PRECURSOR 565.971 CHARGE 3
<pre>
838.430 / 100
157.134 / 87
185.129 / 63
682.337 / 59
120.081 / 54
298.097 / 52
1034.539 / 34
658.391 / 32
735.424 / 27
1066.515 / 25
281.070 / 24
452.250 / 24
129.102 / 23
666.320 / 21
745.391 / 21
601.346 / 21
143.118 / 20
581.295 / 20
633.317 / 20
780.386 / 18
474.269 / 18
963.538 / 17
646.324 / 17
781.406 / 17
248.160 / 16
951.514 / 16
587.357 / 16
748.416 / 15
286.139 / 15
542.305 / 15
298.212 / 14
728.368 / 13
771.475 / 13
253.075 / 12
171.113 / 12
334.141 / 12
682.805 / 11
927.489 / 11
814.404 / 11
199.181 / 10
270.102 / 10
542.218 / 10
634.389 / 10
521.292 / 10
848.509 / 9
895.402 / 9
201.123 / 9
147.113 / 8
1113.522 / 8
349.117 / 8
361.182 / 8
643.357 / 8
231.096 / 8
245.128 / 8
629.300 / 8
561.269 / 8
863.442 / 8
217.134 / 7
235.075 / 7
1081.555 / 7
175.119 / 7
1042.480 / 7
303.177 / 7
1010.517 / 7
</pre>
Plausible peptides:
* ALLNSM[Oxidation]VIGVTEGFTK - confident, 99%
Molecular formula: C75H126N18O24S
Calculated mass: 1694.8913 Da
Share of listed intensity explained: 52%
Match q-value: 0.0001
Neutral mass: 1694.891 Da
Residues the ladder does not order: A1-L2, N4-M6, G13-F14
Identified fragments: 120.081 imm. F, 129.102 y(1)-H2O, 143.118 int(IG-CO), 147.113 y(1), 157.134 a(2), 171.113 int(IG), 185.129 b(2), 201.123 int(VT), 231.096 int(TE), 235.075 int(SM[Oxidation]), 248.160 y(2), 298.212 b(3), 334.141 int(SM[Oxidation]V), 349.117 int(NSM[Oxidation]), 452.250 y(4), 581.295 y(5), 629.300 b(6)-NH3, 646.324 b(6), 682.337 y(6), 728.368 b(7)-NH3, 745.391 b(7), 781.406 y(7), 838.430 y(8), 951.514 y(9)
Probable co-eluting peptide: LKGNTGENLLALLEGR (3+), giving 175.119 y(1), 361.182 y(3), 474.269 y(4), 658.391 y(6), 771.475 y(7), 814.404 b(8), 927.489 b(9)

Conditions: Recorded for this sample: method: data-dependent acquisition. For digestion, trypsin was used. Fragmentation | HCD.